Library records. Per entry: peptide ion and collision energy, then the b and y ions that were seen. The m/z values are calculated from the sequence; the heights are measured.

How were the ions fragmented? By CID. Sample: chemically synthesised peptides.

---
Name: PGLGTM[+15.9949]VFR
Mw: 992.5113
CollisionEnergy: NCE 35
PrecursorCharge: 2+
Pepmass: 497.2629
mz_values: [155.0815,175.1190,268.1656,322.1874,325.1870,420.2258,421.2558,426.2347,448.7366,568.2912,573.2701,669.3389,672.3385,726.3604,819.4069,839.4444,896.4658]
intensity_values: [229,83,250,167,62,125,104,42,42,167,21,229,83,1000,104,438,542]
annotation: ["b2+","y1+","b3+","y2+","b4+","y7++","y3+","b5+","y8++","y4+","b6+","y5+","b7+","y6+","b8+","y7+","y8+"]

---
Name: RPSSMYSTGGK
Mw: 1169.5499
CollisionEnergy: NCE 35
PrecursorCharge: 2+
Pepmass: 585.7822
mz_values: [204.1343,254.1611,261.1557,341.1932,361.6682,362.2034,405.1842,428.2252,449.2354,455.7080,484.2187,507.7317,512.7295,559.2657,612.2988,722.3290,743.3392,809.3610,830.3713,910.4088,917.4033,967.4302,1014.4561,1024.4517]
intensity_values: [205,72,482,12,36,410,36,72,434,72,36,145,36,663,229,771,60,566,96,639,120,735,735,1000]
annotation: ["y2+","b2+","y3+","b3+","b6++","y4+","b7++","b4+","y5+","b8++","b9++","y10++","b10++","b5+","y6+","b6+","y7+","b7+","y8+","b8+","y9+","b9+","y10+","b10+"]

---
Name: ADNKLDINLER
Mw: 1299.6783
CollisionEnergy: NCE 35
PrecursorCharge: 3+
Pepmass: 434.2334
mz_values: [175.1190,187.0713,209.1264,266.1479,301.1143,304.1616,322.6899,329.1638,380.2034,385.7058,417.2456,442.7273,499.2693,500.7929,531.2885,542.2933,557.8144,563.7906,615.3279,644.3726,657.3203,759.3995,770.4043,884.4472]
intensity_values: [50,220,50,180,10,450,220,140,10,250,670,80,100,90,790,80,1000,10,260,60,480,20,170,100]
annotation: ["y1+","b2+","y3++","y4++","b3+","y2+","y5++","b6++","y6++","b7++","y3+","b8++","b9++","y8++","y4+","b5+","y9++","b10++","y10++","y5+","b6+","y6+","b7+","b8+"]

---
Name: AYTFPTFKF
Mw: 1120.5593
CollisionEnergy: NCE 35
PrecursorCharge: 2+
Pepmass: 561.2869
mz_values: [166.0863,235.1077,294.1812,336.1554,444.2367,478.7475,483.2238,525.7684,639.3501,786.4185,828.3926,887.4662,956.4876]
intensity_values: [105,316,105,316,158,263,158,53,842,526,158,1000,368]
annotation: ["y1+","b2+","y2+","b3+","y7++","b8++","b4+","y8++","y5+","y6+","b7+","y7+","b8+"]

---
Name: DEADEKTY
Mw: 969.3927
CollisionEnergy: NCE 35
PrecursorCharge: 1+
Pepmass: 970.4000
mz_values: [316.1139,411.2238,431.1409,540.2664,560.1835,655.2933,688.2784,726.3304,789.3261,855.3730]
intensity_values: [40,100,60,130,370,40,190,160,1000,260]
annotation: ["b3+","y3+","b4+","y4+","b5+","y5+","b6+","y6+","b7+","y7+"]

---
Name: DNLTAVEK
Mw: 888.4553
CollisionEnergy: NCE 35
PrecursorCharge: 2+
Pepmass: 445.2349
mz_values: [147.1128,230.0771,276.1554,330.7000,343.1612,375.2238,387.7214,515.2460,547.3086,614.3144,660.3926,743.3570]
intensity_values: [78,578,189,44,355,111,44,22,1000,56,800,56]
annotation: ["y1+","b2+","y2+","y6++","b3+","y3+","y7++","b5+","y5+","b6+","y6+","b7+"]

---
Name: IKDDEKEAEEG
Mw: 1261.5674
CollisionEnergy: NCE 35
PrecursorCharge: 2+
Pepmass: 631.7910
mz_values: [205.0819,242.1863,334.1245,357.2133,405.1616,465.2324,472.2402,529.7537,534.2042,575.2490,594.2750,601.2828,662.2991,729.3777,791.3417,858.4203,906.3687,929.4575,1021.3956,1058.5000,1149.4906]
intensity_values: [30,140,30,90,20,30,230,260,50,640,840,160,110,130,300,100,200,150,1000,280,20]
annotation: ["y2+","b2+","y3+","b3+","y4+","b8++","b4+","b9++","y5+","y10++","b10++","b5+","y6+","b6+","y7+","b7+","y8+","b8+","y9+","b9+","y10+"]

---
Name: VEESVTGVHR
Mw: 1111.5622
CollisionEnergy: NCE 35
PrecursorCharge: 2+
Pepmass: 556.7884
mz_values: [175.1190,229.1183,285.1613,312.1779,358.1609,378.2116,411.2463,442.7329,445.1929,468.2677,469.7325,507.2542,544.2613,569.3154,645.3090,668.3839,702.3304,755.4158,884.4584,938.4578,1013.5010]
intensity_values: [80,320,30,260,120,50,60,500,150,350,30,240,120,1000,30,230,20,350,400,200,40]
annotation: ["y1+","b2+","y5++","y2+","b3+","y7++","y3+","y8++","b4+","y4+","b9++","y9++","b5+","y5+","b6+","y6+","b7+","y7+","y8+","b9+","y9+"]

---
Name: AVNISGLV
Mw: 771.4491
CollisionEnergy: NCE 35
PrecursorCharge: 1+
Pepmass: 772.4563
mz_values: [285.1557,398.2398,485.2718,488.3079,542.2933,602.3508,655.3774]
intensity_values: [30,60,90,30,80,50,1000]
annotation: ["b3+","b4+","b5+","y5+","b6+","y6+","b7+"]